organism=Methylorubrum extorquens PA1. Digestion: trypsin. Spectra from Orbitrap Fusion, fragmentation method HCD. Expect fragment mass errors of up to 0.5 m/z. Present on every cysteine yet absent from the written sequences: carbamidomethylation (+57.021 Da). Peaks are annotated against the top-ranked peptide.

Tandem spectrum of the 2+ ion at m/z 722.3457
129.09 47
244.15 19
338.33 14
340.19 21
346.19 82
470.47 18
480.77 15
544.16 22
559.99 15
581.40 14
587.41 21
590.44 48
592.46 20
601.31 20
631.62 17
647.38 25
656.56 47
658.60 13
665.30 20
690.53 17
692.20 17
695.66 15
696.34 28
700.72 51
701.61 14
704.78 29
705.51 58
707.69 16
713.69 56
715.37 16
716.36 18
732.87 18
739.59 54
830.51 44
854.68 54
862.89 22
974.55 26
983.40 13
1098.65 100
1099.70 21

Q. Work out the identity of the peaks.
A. y4 346.19; y6 590.44; y7 705.51; y10 974.55; b2 244.15; b4 470.47; b7 739.59; b8 854.68; b9 983.40; b10 1098.65; b12^2 656.56; b3-17 340.19; precursor-18^2 713.69; b10 M+1 1099.70

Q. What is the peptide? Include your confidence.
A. {"SRLIGPDDEDGRGG": "99%"}